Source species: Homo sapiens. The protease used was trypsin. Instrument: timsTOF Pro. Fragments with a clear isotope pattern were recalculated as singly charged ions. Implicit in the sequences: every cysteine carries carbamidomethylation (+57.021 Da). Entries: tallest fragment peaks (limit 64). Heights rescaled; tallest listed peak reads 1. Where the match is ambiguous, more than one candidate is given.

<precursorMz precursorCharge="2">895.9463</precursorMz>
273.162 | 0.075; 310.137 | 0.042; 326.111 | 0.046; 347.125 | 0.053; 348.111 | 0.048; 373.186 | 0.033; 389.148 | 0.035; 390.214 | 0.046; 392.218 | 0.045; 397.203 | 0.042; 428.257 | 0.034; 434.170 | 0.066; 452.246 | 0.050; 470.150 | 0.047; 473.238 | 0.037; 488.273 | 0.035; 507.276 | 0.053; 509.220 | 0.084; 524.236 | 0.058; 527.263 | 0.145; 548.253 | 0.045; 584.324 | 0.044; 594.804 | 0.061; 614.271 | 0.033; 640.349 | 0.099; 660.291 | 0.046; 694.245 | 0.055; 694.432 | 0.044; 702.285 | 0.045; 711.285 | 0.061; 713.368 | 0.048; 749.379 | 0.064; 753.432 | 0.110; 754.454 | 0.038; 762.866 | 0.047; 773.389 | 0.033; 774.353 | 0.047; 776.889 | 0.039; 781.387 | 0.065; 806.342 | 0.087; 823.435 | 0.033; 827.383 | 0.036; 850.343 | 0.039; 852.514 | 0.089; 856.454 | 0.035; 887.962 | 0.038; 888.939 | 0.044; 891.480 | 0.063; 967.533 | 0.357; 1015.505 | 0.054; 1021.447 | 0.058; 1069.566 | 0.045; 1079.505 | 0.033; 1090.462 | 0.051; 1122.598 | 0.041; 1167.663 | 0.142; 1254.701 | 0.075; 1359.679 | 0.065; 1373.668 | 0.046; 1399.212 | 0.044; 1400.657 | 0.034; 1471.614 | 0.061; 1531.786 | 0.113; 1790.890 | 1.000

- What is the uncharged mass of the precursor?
  1789.878 Da = 2 × (m/z − 1.00728).

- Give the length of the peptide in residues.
  15 residues.

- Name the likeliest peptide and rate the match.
  MQNYSSIDVLLHQSR - 99%

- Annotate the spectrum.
  y3-NH3 373.186
y3 390.214
y4 527.263
y10²⁺ 584.324
y5 640.349
b6-NH3 694.245
b6 711.285
y6 753.432
b7-H2O 806.342
y7 852.514
y8 967.533
b9-NH3 1021.447
y10 1167.663
y11 1254.701
y13 1531.786
precursor 1790.890

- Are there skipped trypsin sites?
  Missed cleavages: none.

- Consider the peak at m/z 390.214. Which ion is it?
  The peak at m/z 390.214 is y3: the last 3 residues (QSR), charge 1+.